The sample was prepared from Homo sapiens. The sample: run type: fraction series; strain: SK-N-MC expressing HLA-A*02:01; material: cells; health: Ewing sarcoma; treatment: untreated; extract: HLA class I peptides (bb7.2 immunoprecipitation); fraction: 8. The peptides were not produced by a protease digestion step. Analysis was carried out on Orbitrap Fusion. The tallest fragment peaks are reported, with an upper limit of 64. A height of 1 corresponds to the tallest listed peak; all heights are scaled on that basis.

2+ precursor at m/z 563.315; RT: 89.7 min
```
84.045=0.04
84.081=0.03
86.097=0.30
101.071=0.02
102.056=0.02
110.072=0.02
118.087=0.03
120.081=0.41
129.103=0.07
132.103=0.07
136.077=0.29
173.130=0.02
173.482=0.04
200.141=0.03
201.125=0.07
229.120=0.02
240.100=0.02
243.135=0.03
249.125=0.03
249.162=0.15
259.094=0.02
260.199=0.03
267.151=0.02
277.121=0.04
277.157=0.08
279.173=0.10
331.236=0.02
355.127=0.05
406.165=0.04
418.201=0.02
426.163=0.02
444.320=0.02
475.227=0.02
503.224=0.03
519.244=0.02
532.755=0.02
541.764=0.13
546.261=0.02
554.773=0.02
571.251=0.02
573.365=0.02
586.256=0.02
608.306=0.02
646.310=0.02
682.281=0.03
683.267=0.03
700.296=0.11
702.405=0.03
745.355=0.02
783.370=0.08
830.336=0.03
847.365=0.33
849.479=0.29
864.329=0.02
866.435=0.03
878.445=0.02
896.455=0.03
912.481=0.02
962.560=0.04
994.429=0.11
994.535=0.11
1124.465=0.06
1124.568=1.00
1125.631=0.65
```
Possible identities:
- YLFEEIAKI (very high, 99%)
Modifications: none; Monoisotopic mass: 1124.6118 Da; Matched intensity: 48%; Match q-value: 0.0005; From protein: AP-4 complex accessory subunit Tepsin (TEPSIN, Q96N21); Residues: 34-42; Protein's organism: Homo sapiens; Neutral mass: 1124.615 Da; Residues whose order the peaks leave open: none
Assignments: y1 (132.103), y2 (260.199), y3 (331.236), y4 (444.320), y5 (573.365), y6 (702.405), y7 (849.479), y8 (962.560), b2 (277.157), b7 (866.435), b8 (994.535), a2 (249.162), parent (1125.631), internal FEE (406.165), E-H2O immonium (84.045), K-NH3 immonium (84.081), L/I immonium (86.097), E immonium (102.056), F immonium (120.081), Y immonium (136.077)